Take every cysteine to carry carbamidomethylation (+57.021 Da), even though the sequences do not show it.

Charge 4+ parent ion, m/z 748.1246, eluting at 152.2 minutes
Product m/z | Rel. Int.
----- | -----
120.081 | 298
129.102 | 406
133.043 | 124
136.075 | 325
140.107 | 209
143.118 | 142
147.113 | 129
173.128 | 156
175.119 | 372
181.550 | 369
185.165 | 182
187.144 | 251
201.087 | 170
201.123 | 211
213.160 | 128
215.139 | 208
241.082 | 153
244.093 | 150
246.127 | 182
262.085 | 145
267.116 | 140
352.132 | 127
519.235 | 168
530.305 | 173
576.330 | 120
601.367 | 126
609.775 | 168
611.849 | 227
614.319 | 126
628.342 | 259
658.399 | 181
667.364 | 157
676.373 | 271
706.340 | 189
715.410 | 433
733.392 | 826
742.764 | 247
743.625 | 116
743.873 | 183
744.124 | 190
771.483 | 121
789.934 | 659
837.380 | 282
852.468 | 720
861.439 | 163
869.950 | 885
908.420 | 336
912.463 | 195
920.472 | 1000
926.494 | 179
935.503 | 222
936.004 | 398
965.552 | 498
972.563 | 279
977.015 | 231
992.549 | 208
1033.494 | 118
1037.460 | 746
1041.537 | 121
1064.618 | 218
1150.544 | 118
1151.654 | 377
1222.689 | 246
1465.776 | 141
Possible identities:
  FSKVEDMAELTCLNEASVLHNLK[Propionyl]ER - 90%
Molecular formula: C128H209N35O43S2
Error: +0.3 ppm
Intensity explained: 68%
Backbone bonds with an ion: 17 of 24
Source protein: Myosin-9 (MYH9, P35579)
Residues: 80-104
Fragment matches:
175.119: y1
601.367: y4
715.410: y5
852.468: y6
965.552: y7
1064.618: y8
1151.654: y9
576.330: y9^2
1222.689: y10
611.849: y10^2
676.373: y11^2
1465.776: y12
733.392: y12^2
789.934: y13^2
869.950: y14^2
920.472: y15^2
977.015: y16^2
1041.537: y17^2
706.340: b6
837.380: b7
908.420: b8
1037.460: b9
519.235: b9^2
1150.544: b10
667.364: y11-H2O^2
861.439: y14-NH3^2
743.625: precursor-H2O^4
743.873: precursor-NH3^4
185.165: internal VL-CO
187.144: internal LT-CO
201.087: internal AE
213.160: internal VL
215.139: internal LT
244.093: internal NE
262.085: internal TC
120.081: F immonium
133.043: C(cam) immonium
744.124: precursor-NH3^4 M+1

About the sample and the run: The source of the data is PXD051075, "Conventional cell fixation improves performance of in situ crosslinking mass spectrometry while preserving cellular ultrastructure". The study's record names Escherichia coli and Homo sapiens. Experimental condition: strain: A549; material: cells; treatment: 4% formaldehyde fixation; dose: 1 mM labeling reagent; time: 30 min labeling; medium: Ham's F-12K with 10% FBS. The proteins underwent trypsin digestion. The measurements used Orbitrap Eclipse as the mass spectrometer and HCD for fragmentation.